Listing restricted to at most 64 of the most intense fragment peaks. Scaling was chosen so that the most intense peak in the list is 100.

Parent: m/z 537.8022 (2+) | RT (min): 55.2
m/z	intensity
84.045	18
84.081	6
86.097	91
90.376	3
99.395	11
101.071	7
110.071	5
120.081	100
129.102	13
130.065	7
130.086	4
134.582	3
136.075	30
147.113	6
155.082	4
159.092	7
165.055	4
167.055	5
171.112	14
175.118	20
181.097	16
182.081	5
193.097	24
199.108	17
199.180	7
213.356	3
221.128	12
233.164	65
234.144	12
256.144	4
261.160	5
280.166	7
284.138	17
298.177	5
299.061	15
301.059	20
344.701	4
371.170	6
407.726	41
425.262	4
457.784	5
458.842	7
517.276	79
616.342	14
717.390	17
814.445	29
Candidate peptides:
#1 FLPTVPWSK (0.99)
Mods: none
Precursor mass error: -1.0 ppm
Intensity explained: 72%
Cleavages seen: 6 of 8
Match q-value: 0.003
Taxon: Xenopus laevis
Precursor neutral mass: 1073.590 Da
Order not fixed by the main ion series: F1-L2, P6-W7
Assigned peaks:
84.081,immonium K-NH3
86.097,immonium L/I
120.081,immonium F
129.102,y1-H2O
130.086,y1-NH3
147.113,y1
159.092,immonium W
171.112,PT-CO internal
181.097,PT-H2O internal
199.108,PT internal
233.164,a2
234.144,y2
256.144,PW-CO internal
261.160,b2
280.166,PTV-H2O internal
284.138,PW internal
298.177,PTV internal
371.170,PWS internal
407.726,y7^2
517.276,y4
616.342,y5
717.390,y6
814.445,y7

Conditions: Sample organism: Xenopus laevis. Proteolytic enzyme: trypsin. Tandem mass spectra were obtained on Q Exactive Plus.